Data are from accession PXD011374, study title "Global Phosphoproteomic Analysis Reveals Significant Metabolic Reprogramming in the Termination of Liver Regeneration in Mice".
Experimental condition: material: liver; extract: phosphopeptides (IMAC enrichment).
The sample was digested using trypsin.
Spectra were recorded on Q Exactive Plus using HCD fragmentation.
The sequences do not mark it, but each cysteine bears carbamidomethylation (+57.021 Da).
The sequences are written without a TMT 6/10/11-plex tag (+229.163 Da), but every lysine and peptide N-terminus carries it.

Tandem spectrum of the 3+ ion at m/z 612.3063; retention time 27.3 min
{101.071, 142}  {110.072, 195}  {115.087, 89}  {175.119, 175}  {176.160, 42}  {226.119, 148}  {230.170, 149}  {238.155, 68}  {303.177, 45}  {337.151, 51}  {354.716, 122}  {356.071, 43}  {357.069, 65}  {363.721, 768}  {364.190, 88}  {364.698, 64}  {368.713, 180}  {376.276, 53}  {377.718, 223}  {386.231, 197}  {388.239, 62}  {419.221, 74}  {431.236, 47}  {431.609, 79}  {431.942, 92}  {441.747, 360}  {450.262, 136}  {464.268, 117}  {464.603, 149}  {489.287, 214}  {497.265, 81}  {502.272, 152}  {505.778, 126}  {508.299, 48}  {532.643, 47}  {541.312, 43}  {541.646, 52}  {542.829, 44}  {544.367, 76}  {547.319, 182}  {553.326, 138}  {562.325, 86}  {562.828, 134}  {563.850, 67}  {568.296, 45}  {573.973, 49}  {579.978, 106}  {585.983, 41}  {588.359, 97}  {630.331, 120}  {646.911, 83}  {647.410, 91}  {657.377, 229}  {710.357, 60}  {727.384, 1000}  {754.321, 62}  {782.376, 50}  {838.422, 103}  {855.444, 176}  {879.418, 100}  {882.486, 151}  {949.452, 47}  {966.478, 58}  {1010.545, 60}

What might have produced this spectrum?
SATVS[+79.9663]PQQPQAQQR (prob. 99%)

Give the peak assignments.
175.119 y1, 303.177 y2, 431.236 y3, 502.272 y4, 630.331 y5, 727.384 y6, 855.444 y7, 388.239 b2, 489.287 b3, 588.359 b4, 710.357 y6-NH3, 838.422 y7-NH3, 966.478 y8-NH3, 657.377 b5-H3PO4, 882.486 b7-H3PO4, 1010.545 b8-H3PO4, 101.071 immonium Q, 230.170 whole tag